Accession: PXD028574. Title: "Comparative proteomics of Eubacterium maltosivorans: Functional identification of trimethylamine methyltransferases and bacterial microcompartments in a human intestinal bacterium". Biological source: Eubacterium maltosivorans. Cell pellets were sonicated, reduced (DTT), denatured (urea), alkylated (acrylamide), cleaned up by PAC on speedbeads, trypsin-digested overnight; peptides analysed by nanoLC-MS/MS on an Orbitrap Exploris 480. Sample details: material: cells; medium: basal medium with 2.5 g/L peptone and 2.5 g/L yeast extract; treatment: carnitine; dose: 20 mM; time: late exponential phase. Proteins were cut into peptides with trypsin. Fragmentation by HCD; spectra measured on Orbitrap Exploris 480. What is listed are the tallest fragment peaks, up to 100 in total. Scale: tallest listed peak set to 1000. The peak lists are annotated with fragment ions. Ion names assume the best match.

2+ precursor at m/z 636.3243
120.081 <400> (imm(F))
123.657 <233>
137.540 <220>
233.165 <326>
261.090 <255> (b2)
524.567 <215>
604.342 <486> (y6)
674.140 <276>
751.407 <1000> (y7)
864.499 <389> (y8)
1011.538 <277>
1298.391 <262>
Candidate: EMFIFGTSALR
Estimated probability: 0.90
Chemical formula: C58H90N14O16S
Theoretical neutral mass: 1270.6380 Da
Error: -3.1 ppm
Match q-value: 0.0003
Observed mass: 1270.634 Da